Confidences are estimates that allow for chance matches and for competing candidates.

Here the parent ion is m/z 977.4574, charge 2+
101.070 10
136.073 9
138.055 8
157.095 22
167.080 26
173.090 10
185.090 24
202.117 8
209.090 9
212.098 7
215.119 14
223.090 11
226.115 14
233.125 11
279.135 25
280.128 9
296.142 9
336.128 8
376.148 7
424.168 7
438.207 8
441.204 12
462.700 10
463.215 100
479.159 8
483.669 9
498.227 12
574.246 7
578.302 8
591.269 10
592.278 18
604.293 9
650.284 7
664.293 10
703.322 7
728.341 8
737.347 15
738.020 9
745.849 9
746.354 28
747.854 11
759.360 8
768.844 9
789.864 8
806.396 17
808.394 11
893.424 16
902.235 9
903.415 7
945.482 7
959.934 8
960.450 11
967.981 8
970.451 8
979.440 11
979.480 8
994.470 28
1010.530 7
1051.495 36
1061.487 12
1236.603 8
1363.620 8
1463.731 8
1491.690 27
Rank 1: [+229.1629]-AYNNNSTGPSQQPSPY, firm, 99%
Molecular formula: C81[13C]4H125N22[15N]O30 | Matched intensity: 41% | Bonds covered: 8 of 15
Interpreted peaks: y2 +PY (279.135), y4 +PS (463.215), y5 +Q (591.269), y8 +PSQ (903.415), y9 +G (960.450), y10 +T (1061.487), b3 +[+229.1629]-AYN (578.302), b5 +NN (806.396), b6 +S (893.424), b7 +T (994.470), b8 +G (1051.495), b11 +PSQ (1363.620), b12 +Q (1491.690), y5-17 (574.246), internal PSQQ (441.204), imm Q (101.070), imm Y (136.073)

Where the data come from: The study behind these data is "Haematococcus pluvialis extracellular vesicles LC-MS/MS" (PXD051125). EVs isolated from culture medium; proteins extracted with an exosome protein kit, reduced with DTT, alkylated with iodoacetamide, trypsin digested, C18 desalted, TMT labelled, HPLC fractionated, LC-MS/MS, MaxQuant. Conditions of this sample: organism: Haematococcus pluvialis; material: extracellular vesicles from culture medium; treatment: high light (350 µmol/m2/s) and sodium acetate (45 mM) stress; extract: exosome protein extraction kit, tryptic peptides; method: TMT labelling, HPLC fractionation, LC-MS/MS. enzyme=trypsin.